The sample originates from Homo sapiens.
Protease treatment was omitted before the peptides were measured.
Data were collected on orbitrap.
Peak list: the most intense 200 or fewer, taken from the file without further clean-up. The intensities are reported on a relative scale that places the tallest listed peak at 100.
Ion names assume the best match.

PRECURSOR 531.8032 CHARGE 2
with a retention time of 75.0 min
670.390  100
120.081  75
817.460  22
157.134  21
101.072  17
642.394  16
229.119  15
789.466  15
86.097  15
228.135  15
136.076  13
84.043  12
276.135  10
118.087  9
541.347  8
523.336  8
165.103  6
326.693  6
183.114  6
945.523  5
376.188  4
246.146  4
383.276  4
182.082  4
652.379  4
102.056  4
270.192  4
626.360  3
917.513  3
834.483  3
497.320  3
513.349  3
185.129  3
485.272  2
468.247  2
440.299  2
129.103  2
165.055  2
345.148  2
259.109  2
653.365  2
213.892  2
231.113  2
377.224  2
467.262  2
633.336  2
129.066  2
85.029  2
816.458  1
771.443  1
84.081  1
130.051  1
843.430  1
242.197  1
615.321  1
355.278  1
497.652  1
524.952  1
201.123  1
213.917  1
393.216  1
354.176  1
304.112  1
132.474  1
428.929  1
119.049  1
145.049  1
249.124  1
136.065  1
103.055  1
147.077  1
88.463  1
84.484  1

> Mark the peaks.
y1 at 118.087, y2 at 246.146, y3 at 393.216, b2 at 270.192, b3 at 383.276, b4 at 440.299, b5 at 541.347, b6 at 670.390, b7 at 817.460, b8 at 945.523, y2-H2O at 228.135, y2-NH3 at 229.119, y3-NH3 at 376.188, b5-H2O at 523.336, b6-H2O at 652.379, b6-NH3 at 653.365, b6-H2O 2+ at 326.693, a2 at 242.197, a5 at 513.349, a6 at 642.394, a7 at 789.466, internal FQ at 276.135, immonium L/I at 86.097, immonium Q at 101.072, immonium E at 102.056, immonium F at 120.081

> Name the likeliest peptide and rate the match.
RLLGTEFQV (confidence 99%)

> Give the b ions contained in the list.
b2, b3, b4, b5, b6, b7 and b8.

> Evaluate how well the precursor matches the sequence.
Compared with the calculated m/z (531.8007), the error amounts to +4.6 ppm.

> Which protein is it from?
Membrane-associated transporter protein (SLC45A2, Q9UMX9), residues 209 to 217.

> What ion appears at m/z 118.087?
m/z 118.087 is labelled y1, which refers to the last residue (V), charge 1+.